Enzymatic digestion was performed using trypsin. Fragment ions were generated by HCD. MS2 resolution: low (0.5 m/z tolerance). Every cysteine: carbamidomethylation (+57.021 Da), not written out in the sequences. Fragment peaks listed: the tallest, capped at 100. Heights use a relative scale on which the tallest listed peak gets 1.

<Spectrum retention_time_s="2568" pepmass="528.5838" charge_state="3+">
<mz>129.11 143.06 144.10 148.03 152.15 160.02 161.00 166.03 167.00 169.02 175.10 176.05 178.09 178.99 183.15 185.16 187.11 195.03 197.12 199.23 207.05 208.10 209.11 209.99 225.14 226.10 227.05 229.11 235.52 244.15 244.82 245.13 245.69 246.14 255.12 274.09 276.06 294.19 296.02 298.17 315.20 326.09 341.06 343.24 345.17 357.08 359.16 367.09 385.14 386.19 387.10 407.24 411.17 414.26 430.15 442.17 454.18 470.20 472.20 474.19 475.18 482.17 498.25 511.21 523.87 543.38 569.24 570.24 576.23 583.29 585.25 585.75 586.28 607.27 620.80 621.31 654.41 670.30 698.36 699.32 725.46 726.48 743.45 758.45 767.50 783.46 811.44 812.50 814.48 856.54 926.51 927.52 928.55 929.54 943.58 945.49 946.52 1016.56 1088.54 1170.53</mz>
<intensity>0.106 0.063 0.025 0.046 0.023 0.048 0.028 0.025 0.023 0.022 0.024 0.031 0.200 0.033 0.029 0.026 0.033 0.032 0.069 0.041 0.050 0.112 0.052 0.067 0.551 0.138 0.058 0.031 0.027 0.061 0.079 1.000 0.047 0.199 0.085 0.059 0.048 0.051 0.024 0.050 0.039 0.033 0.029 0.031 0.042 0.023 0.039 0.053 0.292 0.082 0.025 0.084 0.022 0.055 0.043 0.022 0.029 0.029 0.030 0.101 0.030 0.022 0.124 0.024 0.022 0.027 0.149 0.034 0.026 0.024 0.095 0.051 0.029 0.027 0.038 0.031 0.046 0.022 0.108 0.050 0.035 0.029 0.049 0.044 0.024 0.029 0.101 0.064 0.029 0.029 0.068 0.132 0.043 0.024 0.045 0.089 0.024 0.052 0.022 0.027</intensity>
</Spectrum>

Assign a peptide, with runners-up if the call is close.
1. SHCIAEIDKDAVPE - 99%

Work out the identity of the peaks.
245.13 -> y2+ | 225.14 -> b2+ | 385.14 -> b3+ | 569.24 -> b5+ | 498.25 -> b4+ | 208.10 -> b2-NH3+ | 698.36 -> b6+ | 811.44 -> b7+ | 585.25 -> b10++ | 386.19 -> b3+ M+1 | 197.12 -> a2+ | 926.51 -> b8+ | 812.50 -> b7+ M+1 | 699.32 -> b6+ M+1 | 148.03 -> y1+ | 620.80 -> b11++ | 570.24 -> b5+ M+1

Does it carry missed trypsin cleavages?
1, on the C-terminal side of K9.

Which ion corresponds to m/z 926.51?
That peak, m/z 926.51, is b8+: the first 8 residues (SHCIAEID), charge 1+.

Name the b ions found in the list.
b2, b3, b4, b5, b6, b7, b8, b10 and b11.

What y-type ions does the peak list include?
y1 and y2.